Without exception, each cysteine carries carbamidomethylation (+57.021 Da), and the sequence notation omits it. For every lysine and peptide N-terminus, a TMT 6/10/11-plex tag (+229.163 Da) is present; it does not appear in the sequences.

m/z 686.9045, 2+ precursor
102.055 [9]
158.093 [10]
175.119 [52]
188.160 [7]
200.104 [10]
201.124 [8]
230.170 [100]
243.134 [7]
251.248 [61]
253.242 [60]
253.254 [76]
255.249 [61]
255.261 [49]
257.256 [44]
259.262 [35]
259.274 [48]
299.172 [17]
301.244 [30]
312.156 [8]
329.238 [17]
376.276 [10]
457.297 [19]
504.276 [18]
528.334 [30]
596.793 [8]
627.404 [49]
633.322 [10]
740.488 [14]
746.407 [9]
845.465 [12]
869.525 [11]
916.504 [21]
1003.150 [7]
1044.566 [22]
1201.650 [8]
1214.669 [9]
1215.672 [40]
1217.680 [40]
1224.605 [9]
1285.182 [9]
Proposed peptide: VQAVIESLER (confidence 99%)
Elemental formula: C57[13C]4H106N15[15N]O19 | Calculated monoisotopic mass: 1371.7925 Da | Precursor mass error: +1.4 ppm | Measured neutral mass: 1371.794 Da
Annotated peaks:
102.055  immonium E
158.093  y1-NH3
175.119  y1
230.170  intact tag
299.172  internal QAV
301.244  a1
329.238  b1
457.297  b2
504.276  y4
528.334  b3
627.404  b4
633.322  y5
740.488  b5
746.407  y6
845.465  y7
869.525  b6
916.504  y8
1044.566  y9

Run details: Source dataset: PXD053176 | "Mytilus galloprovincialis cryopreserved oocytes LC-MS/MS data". Sample from Mytilus galloprovincialis. Protein extraction, acetone precipitation, TCEP reduction, iodoacetamide alkylation, trypsin digestion, TMT10plex labelling, multiplexing and pre-fractionation into 8 fractions; LC-ESI-MS/MS on an LTQ Orbitrap Elite. The sample: material: oocytes; multiplexed conditions: seawater control, DMSO 1.5 M, ethylene glycol 1.5 M, each cryoprotectant with flash freezing or monitored slow freezing; fraction: 4. The protease used was trypsin. MS instrument: LTQ Orbitrap Elite.